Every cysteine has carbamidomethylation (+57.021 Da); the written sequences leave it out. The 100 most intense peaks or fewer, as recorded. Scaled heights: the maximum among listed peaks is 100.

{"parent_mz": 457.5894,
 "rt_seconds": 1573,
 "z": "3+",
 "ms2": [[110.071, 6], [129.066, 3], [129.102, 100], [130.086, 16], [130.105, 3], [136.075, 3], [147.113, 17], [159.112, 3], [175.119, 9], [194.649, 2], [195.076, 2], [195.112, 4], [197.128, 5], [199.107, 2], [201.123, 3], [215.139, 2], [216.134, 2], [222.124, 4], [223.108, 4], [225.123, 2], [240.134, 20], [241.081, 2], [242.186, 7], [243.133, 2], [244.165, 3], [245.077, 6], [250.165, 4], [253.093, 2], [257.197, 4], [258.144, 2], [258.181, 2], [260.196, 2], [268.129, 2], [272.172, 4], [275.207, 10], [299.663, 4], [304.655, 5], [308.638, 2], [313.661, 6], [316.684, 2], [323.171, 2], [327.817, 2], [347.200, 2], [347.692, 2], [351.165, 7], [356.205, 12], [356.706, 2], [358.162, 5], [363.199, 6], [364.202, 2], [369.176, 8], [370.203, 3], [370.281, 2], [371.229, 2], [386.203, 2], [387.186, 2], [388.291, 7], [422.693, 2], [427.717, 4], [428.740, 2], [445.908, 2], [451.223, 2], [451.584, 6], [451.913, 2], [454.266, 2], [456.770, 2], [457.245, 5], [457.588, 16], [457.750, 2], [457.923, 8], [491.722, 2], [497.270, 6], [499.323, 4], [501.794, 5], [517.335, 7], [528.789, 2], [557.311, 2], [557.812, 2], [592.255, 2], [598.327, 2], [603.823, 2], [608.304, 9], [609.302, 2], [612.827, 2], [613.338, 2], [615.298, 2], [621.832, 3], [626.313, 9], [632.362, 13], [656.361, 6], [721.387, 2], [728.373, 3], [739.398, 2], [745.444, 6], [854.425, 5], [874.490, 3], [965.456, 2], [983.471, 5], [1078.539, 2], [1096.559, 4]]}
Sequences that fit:
* [Gln->pyro-Glu]-QKEKELDELKK [secure, 99%]
Mass error: +0.8 ppm | Intensity explained: 75% | Backbone bonds with an ion: 9 of 10 | Precursor neutral mass: 1369.746 Da
What each peak is: 129.102 y1-18 | 240.134 b2 | 147.113 y1 | 457.588 precursor^3 | 130.086 y1-17 | 632.362 y5 | 275.207 y2 | 626.313 b5 | 608.304 b5-18 | 457.923 precursor^3 13C | 369.176 b3 | 351.165 b3-18 | 517.335 y4 | 388.291 y3 | 242.186 int. LK | 451.584 precursor-18^3 | 245.077 int. DE | 745.444 y6 | 497.270 b4 | 313.661 b5^2 | 358.162 int. ELD | 501.794 y8^2 | 304.655 b5-18^2 | 854.425 b7 | 983.471 b8 | 250.165 y4-18^2 | 427.717 b7^2 | 222.124 b2-18 | 1096.559 b9 | 499.323 y4-18 | 223.108 b2-17 | 257.197 y2-18 | 130.105 y1-18 13C | 874.490 y7 | 370.203 b6^2 | 243.133 int. EL | 215.139 int. EL-28 | 371.229 int. KEL | 451.913 precursor-17^3 | 612.827 b10^2 | 721.387 b6-18 | 258.144 int. KE | 609.302 b5-18 13C | 739.398 b6 | 557.812 y9-18^2 13C | 225.123 int. EL-18 | 194.649 y3^2 | 603.823 b10-18^2 | 370.281 y3-18 | 557.311 y9-18^2 | 258.181 y2-17 | 316.684 y5^2 | 428.740 y7-18^2 | 965.456 b8-18 | 1078.539 b9-18 | 387.186 int. EKE

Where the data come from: Material from Homo sapiens was analysed. Sample conditions: clinical group: histologically normal; time: adult; material: frontal cortex; extract: basic reversed-phase peptide fractionation; method: basic reversed-phase fractionation, LTQ Orbitrap Elite; fraction: 04. Proteins were subjected to digestion with trypsin. The technique used to fragment the peptides was HCD.